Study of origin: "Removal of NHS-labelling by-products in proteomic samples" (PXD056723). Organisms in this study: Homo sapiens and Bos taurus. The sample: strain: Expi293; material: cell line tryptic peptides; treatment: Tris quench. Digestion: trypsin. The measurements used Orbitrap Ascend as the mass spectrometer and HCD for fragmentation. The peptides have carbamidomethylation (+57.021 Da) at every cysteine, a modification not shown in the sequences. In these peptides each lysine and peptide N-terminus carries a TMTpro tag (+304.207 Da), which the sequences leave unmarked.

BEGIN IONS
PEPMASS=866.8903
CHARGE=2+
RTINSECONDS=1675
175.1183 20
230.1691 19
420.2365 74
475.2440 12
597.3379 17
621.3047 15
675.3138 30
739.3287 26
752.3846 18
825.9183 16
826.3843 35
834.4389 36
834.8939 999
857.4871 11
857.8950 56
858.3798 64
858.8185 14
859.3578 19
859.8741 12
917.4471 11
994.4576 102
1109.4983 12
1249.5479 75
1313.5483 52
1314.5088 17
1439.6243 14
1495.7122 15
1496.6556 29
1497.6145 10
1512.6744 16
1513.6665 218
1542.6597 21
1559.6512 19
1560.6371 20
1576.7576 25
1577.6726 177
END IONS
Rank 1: DGM[Oxidation]DNQGGYGSVGR
Certainty: 90%
Modified residues: oxidation on M3; Chemical formula: C63[13C]7H110N20[15N]2O27S; Monoisotopic mass: 1731.7807 Da; Intensity explained: 64%; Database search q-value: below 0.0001
Fragment annotation: 175.1183: y1, 994.4576: y10, 1109.4983: y11, 1313.5483: y13, 420.2365: b1, 739.3287: b4, 621.3047: y6-NH3, 1249.5479: y13-CH4SO, 834.8939: p-CH4SO^2+, 857.8950: p-H2O^2+, 858.3798: p-NH3^2+